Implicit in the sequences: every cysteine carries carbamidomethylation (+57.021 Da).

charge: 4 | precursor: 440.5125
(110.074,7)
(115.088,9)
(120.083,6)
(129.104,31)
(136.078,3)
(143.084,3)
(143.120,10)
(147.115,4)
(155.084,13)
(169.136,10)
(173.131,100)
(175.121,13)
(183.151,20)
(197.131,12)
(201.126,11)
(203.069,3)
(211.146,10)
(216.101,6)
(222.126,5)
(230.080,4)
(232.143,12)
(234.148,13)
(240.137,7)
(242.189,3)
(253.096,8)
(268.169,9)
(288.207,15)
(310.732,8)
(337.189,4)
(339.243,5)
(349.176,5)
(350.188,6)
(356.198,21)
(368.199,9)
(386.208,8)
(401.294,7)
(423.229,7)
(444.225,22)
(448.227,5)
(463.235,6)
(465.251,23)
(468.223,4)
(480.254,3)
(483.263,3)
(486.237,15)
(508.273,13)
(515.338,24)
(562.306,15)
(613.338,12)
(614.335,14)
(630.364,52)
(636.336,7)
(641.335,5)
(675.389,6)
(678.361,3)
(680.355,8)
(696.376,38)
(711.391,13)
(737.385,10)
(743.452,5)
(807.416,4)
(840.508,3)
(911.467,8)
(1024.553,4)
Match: SLPLKPVISQPIHDSK - 0.99
Molecular formula: C80H135N21O23 | Calculated mass: 1758.0040 Da | Precursor mass error: +9.6 ppm | Cleavages seen: 8 of 15 | Protein: Nuclear factor NF-kappa-B p100 subunit (NFKB2, Q00653) | Protein positions: 206-221 | Taxon: Homo sapiens | Measured neutral mass: 1758.021 Da
Explained peaks: [(110.074, "Imm-H"), (129.104, "y1-18"), (147.115, "y1"), (173.131, "a2"), (201.126, "b2"), (234.148, "y2"), (339.243, "internal PLK"), (349.176, "y3"), (463.235, "internal PIHD"), (468.223, "y4-18"), (486.237, "y4"), (678.361, "y6-18"), (696.376, "y6"), (807.416, "y7-17"), (911.467, "y8"), (1024.553, "y9")]

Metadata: The sample was sourced from Homo sapiens. The data were collected using HCD fragmentation.